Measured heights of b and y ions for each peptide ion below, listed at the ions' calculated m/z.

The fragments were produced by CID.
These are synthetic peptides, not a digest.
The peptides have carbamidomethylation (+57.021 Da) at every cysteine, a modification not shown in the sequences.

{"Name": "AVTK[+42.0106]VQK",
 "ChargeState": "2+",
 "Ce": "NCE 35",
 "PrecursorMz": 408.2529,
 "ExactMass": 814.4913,
 "peaks": [[147.113, 58, "y1"], [171.113, 1, "b2"], [221.637, 4, "b4^2"], [271.171, 2, "b5^2"], [272.160, 22, "b3"], [272.676, 10, "y4^2"], [275.171, 27, "y2"], [323.200, 4, "y5^2"], [335.200, 3, "b6^2"], [372.734, 4, "y6^2"], [374.240, 3, "y3"], [442.266, 3, "b4"], [541.334, 50, "b5"], [544.345, 3, "y4"], [645.393, 47, "y5"], [669.393, 100, "b6"]]}

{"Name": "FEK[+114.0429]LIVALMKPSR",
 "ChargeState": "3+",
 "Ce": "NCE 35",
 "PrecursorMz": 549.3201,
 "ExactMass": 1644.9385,
 "peaks": [[175.119, 25, "y1"], [244.153, 12, "y4^2"], [260.132, 5, "b3^2"], [262.151, 6, "y2"], [277.118, 19, "b2"], [309.673, 5, "y5^2"], [359.204, 41, "y3"], [366.215, 10, "y6^2"], [373.216, 4, "b5^2"], [401.734, 17, "y7^2"], [451.268, 28, "y8^2"], [458.269, 20, "b7^2"], [487.299, 31, "y4"], [507.810, 39, "y9^2"], [514.811, 21, "b8^2"], [519.256, 44, "b3"], [564.352, 81, "y10^2"], [580.331, 3, "b9^2"], [618.339, 37, "y5"], [632.340, 15, "b4"], [644.378, 18, "b10^2"], [685.421, 100, "y11^2"], [692.905, 9, "b11^2"], [731.423, 20, "y6"], [736.421, 7, "b12^2"], [745.424, 12, "b5"], [749.942, 32, "y12^2"], [802.460, 11, "y7"], [844.493, 6, "b6"], [901.529, 7, "y8"], [915.530, 11, "b7"], [1014.613, 3, "y9"], [1028.614, 4, "b8"], [1159.654, 3, "b9"]]}

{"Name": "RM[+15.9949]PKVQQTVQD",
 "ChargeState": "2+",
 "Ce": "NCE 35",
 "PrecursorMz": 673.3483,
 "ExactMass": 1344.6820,
 "peaks": [[262.103, 5, "y2"], [304.144, 17, "b2"], [378.713, 5, "b6^2"], [442.742, 17, "b7^2"], [473.254, 5, "y8^2"], [493.266, 7, "b8^2"], [529.292, 17, "b4"], [542.800, 49, "b9^2"], [590.278, 27, "y5"], [595.298, 12, "y10^2"], [606.830, 100, "b10^2"], [628.360, 49, "b5"], [718.337, 10, "y6"], [756.419, 29, "b6"], [817.405, 7, "y7"], [884.477, 15, "b7"], [945.500, 5, "y8"], [985.525, 7, "b8"], [1042.553, 22, "y9"], [1084.593, 27, "b9"], [1189.588, 5, "y10"]]}